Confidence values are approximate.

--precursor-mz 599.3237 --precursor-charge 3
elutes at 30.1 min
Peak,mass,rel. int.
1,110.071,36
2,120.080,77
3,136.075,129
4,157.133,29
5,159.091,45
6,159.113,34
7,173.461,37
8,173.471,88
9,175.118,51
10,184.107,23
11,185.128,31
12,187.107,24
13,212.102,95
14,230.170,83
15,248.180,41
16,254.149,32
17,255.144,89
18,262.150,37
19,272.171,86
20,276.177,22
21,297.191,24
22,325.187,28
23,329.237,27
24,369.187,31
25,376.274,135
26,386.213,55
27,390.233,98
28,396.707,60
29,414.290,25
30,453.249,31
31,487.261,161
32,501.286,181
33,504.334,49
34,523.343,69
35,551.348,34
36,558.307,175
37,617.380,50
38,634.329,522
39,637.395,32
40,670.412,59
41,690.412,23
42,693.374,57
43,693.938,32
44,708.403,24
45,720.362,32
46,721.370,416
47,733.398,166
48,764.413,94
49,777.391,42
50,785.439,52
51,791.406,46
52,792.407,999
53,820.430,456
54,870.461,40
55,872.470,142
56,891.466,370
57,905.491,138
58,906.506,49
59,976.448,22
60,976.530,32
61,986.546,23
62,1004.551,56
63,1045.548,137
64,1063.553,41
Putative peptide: (tmt)-VGN(deam)GYAIASVFTNPR
Confidence: 98%
Precursor mass error: +1.4 ppm
Source protein: N-acetyltransferase domain-containing protein (CTHT_0074220, G0SI23)
Species: Chaetomium thermophilum
Interpreted peaks: 120.080 -> imm F, 136.075 -> imm Y, 157.133 -> internal AI-28, 159.113 -> internal SV-28, 175.118 -> y1, 184.107 -> internal NP-28, 185.128 -> internal AI, 187.107 -> internal SV, 212.102 -> internal NP, 230.170 -> whole tag, 255.144 -> y2-17, 272.171 -> y2, 329.237 -> b1, 369.187 -> y3-17, 386.213 -> y3, 487.261 -> y4, 501.286 -> b3, 558.307 -> b4, 634.329 -> y5, 693.374 -> a5, 721.370 -> b5, 733.398 -> y6, 764.413 -> a6, 792.407 -> b6, 820.430 -> y7, 891.466 -> y8, 905.491 -> b7, 976.530 -> b8, 986.546 -> y9-18, 1004.551 -> y9, 1045.548 -> b9-18, 1063.553 -> b9

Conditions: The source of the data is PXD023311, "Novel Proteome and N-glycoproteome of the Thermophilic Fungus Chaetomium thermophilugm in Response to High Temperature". Source organism: Thermochaetoides thermophila. Conditions of this sample: strain: CGMCC 3.17990; material: mycelium; medium: CCM medium; time: 3 days growth; temperature: 30, 50 and 55 °C mixed in one TMT set; fraction: 3. Digestion enzyme: trypsin. Fragmentation: HCD; instrument: Q Exactive Plus.